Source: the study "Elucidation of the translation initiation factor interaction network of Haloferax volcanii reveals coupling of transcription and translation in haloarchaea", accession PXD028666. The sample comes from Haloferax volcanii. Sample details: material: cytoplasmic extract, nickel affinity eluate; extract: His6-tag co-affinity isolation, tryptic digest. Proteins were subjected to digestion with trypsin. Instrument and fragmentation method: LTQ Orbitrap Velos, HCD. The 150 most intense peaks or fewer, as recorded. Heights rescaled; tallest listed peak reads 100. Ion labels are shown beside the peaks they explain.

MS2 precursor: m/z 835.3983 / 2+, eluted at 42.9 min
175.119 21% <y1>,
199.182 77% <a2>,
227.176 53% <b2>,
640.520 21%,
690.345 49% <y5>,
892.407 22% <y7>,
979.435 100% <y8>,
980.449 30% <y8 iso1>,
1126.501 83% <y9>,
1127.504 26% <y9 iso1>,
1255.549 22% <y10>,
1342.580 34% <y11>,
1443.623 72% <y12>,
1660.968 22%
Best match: ILTSEFSSDEEKER [99%]
Modified residues: none
Elemental formula: C70H112N18O29
Calculated mass: 1668.7843 Da
Share of listed intensity explained: 93%
Backbone bonds with an ion: 8 of 13
Species: Haloferax volcanii
Precursor neutral mass: 1668.782 Da